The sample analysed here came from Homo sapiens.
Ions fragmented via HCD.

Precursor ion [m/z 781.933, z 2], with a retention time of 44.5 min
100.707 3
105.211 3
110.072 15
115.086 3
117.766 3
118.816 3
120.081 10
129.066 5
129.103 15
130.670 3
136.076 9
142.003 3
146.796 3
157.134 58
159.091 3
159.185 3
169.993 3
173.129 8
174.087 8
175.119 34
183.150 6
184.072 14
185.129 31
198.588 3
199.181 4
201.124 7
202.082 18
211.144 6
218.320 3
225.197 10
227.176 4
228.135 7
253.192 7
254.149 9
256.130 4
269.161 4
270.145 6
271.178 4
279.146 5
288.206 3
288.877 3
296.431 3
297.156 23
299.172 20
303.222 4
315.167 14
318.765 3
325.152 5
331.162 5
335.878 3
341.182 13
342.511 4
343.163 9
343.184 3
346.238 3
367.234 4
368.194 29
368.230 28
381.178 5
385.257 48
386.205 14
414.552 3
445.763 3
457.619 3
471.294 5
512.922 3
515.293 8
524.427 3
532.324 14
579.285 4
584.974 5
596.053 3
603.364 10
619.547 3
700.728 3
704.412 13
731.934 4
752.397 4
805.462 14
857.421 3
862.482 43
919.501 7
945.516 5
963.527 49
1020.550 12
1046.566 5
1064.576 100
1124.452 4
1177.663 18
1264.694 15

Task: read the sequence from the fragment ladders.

The uncharged mass of the precursor at m/z 781.933 (2+) is 1561.851 Da.

y ions: C-terminus first, starting mass water plus a proton (19.018):
y1 175.119: +156.101 = R
y2 288.206: +113.087 = L/I
y3 385.257: +97.051 = P
y4 532.324: +147.067 = F
y5 603.364: +71.040 = A
y6 704.412: +101.048 = T
y7 805.462: +101.050 = T
y8 862.482: +57.020 = G
y9 963.527: +101.045 = T
y10 1064.576: +101.049 = T
y11 1177.663: +113.087 = L/I
y12 1264.694: +87.031 = S
Delta (MH+ - last y): 298.16 = an unassigned stretch

b series, N-terminal end first, starting from the mass of a proton (1.007):
b2 185.129: +184.122 = a gap that could be A + L/I
b3 299.172: +114.043 = N
b4 386.205: +87.033 = S

Partial sequence: <gap 184.122>NSLTTGTTAFPLR. L = Leu or Ile.

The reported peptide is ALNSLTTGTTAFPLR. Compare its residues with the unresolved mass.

184.122 Da is AL, whose residues add up to 184.121.
Calculated mass 1561.846 Da; observed 1561.851 Da.

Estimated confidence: 0.99
Assignments:
- 120.08: immonium F
- 157.13: a2
- 173.13: int(SL-CO)
- 174.09: int(NS-CO)
- 175.12: y1
- 183.15: int(PL-CO)
- 184.07: int(NS-H2O)
- 185.13: b2
- 201.12: int(SL)
- 202.08: int(NS)
- 211.14: int(PL)
- 228.14: int(LN)
- 271.18: a3
- 288.21: y2
- 297.16: int(LNS-H2O)
- 299.17: b3
- 315.17: int(LNS)
- 331.16: int(GTTA)
- 368.19: b4-H2O
- 368.23: y3-NH3
- 385.26: y3
- 386.21: b4
- 532.32: y4
- 603.36: y5
- 704.41: y6
- 805.46: y7
- 862.48: y8
- 945.52: y9-H2O
- 963.53: y9
- 1046.57: y10-H2O
- 1064.58: y10
- 1177.66: y11
- 1264.69: y12